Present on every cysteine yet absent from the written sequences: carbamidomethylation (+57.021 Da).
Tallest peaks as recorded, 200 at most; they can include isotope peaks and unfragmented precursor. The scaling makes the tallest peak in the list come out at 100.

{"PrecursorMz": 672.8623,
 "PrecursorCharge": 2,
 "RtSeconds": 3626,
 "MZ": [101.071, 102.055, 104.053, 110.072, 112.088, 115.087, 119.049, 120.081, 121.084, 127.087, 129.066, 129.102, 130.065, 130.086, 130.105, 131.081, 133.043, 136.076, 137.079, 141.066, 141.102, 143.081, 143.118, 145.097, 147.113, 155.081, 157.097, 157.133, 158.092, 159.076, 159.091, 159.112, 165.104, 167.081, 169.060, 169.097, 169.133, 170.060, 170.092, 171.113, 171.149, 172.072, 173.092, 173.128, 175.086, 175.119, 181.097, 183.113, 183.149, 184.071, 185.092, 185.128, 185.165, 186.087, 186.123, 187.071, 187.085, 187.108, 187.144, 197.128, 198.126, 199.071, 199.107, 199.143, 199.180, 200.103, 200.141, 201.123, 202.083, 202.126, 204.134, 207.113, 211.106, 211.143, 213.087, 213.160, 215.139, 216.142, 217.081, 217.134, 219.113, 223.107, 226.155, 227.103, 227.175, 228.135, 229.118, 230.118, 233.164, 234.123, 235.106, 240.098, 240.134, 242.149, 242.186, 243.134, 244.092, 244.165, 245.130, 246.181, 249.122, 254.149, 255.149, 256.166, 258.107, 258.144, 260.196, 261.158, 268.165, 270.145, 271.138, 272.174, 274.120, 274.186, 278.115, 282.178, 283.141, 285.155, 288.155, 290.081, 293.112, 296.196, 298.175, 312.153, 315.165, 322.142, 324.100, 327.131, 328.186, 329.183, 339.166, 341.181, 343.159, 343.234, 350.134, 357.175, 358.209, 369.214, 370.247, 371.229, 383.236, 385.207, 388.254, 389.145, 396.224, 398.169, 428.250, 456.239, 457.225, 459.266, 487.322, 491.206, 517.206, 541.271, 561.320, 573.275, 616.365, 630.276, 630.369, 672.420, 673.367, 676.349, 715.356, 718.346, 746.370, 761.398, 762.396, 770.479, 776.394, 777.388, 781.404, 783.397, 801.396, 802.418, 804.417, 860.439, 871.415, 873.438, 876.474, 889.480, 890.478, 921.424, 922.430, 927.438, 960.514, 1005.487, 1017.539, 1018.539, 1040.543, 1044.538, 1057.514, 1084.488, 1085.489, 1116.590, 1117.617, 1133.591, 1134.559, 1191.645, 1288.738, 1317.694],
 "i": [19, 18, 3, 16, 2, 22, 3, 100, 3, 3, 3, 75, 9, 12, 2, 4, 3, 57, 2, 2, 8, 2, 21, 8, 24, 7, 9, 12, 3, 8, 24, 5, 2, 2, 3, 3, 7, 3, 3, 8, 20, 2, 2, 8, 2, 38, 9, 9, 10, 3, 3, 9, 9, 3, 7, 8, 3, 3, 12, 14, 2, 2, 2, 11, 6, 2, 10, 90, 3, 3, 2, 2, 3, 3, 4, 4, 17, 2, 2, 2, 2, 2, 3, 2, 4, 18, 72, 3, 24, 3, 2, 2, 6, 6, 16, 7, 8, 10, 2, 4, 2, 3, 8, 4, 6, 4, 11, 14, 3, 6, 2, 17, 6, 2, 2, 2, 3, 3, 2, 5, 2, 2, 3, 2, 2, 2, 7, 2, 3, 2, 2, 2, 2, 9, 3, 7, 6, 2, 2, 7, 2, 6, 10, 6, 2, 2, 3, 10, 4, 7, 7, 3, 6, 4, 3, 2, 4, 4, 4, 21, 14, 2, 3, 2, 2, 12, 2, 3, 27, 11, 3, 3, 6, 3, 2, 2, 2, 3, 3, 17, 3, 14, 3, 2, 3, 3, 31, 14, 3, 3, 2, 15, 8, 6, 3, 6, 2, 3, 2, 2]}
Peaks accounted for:
147.113,y(1)
260.196,y(2)
388.254,y(3)
487.322,y(4)
616.365,y(5)
776.394,y(6)
889.480,y(7)
960.514,y(8)
1017.539,y(9)
229.118,b(2)
328.186,b(3)
385.207,b(4)
456.239,b(5)
129.102,y(1)-H2O
130.086,y(1)-NH3
242.186,y(2)-H2O
371.229,y(3)-NH3
211.106,b(2)-H2O
201.123,a(2)
428.250,a(5)
228.135,int VGA
242.149,int GAI
339.166,int EVQ-H2O
357.175,int EVQ
389.145,int CEV
517.206,int CEVQ
101.071,imm. Q
102.055,imm. E
133.043,imm. C(cam)
130.105,y(1)-H2O iso1
202.126,a(2) iso1
890.478,y(7) iso1
1018.539,y(9) iso1
Proposed peptides: {"DLVGAICEVQLK": "99%"}
Elemental formula: C58H101N15O19S; Backbone bonds with an ion: 10 of 11; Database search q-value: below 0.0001; Protein: Triosephosphate isomerase (PHATRDRAFT_18228, B7FSQ0); Protein positions: 177-188; Neutral mass: 1343.710 Da

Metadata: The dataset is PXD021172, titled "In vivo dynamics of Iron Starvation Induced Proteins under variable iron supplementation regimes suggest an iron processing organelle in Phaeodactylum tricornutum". The analysed material came from Phaeodactylum tricornutum. Sample conditions: material: cells. Peptides were generated by digestion with trypsin. Measurements were performed with Q Exactive Plus as the instrument.